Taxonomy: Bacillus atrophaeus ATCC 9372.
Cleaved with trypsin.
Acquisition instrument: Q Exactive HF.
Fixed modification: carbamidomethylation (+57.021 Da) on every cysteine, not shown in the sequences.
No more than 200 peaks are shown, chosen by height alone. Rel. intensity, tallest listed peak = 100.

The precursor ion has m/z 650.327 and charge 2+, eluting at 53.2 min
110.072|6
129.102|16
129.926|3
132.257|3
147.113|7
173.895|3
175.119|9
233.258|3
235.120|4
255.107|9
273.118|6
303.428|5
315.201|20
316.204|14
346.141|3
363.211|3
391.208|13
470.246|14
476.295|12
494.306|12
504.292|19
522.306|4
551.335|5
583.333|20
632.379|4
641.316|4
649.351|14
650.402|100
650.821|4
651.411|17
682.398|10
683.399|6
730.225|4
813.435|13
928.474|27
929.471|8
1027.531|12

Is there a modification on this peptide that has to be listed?
No modification to report.

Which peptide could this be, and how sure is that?
NGTVDMVIGTHR (prob. 99%)

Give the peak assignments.
- y_8, 928.47
- y_5, 583.33
- y_4, 470.25
- y_7, 813.44
- y_9, 1027.53
- y_6, 682.40
- y_1, 175.12
- b_3-H2O, 255.11
- y_8 isotope, 929.47
- y_6 isotope, 683.40
- b_3, 273.12
- H immonium, 110.07
- precursor-H2O++, 641.32
- int VDM, 346.14

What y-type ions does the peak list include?
y1, y4, y5, y6, y7, y8 and y9.

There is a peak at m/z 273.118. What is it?
The peak at m/z 273.118 comes from b_3, that is, the first 3 residues (NGT), charge 1+.